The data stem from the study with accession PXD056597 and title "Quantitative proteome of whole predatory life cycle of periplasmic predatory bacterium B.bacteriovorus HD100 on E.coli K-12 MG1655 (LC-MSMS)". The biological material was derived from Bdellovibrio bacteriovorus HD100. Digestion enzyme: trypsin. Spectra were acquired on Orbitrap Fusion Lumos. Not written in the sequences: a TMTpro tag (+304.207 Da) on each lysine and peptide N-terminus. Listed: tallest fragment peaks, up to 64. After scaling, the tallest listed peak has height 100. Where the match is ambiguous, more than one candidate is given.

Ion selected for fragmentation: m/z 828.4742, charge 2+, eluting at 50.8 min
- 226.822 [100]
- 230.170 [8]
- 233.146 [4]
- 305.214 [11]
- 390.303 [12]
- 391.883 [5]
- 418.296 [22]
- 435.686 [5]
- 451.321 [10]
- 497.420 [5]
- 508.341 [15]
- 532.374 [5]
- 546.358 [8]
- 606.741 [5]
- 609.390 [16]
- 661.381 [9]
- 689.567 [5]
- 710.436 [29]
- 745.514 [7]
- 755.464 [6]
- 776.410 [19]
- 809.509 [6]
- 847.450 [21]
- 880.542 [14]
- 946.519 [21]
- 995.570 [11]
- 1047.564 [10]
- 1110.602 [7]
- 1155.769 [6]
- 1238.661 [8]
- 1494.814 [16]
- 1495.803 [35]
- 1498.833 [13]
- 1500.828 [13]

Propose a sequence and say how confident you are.
IQDDAVTTGK
P(correct): 99%
Could also be: none

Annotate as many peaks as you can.
y1 at 451.321; y2 at 508.341; y3 at 609.390; y4 at 710.436; y5 at 809.509; y6 at 880.542; y7 at 995.570; y8 at 1110.602; y9 at 1238.661; b1 at 418.296; b2 at 546.358; b3 at 661.381; b4 at 776.410; b5 at 847.450; b6 at 946.519; b7 at 1047.564; a1 at 390.303; intact tag at 305.214

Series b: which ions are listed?
b1, b2, b3, b4, b5, b6 and b7.

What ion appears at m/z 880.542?
The ion y6 gives the peak at m/z 880.542; it corresponds to the last 6 residues (AVTTGK), charge 1+.

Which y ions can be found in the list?
y1, y2, y3, y4, y5, y6, y7, y8 and y9.

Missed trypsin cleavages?
Count: 0.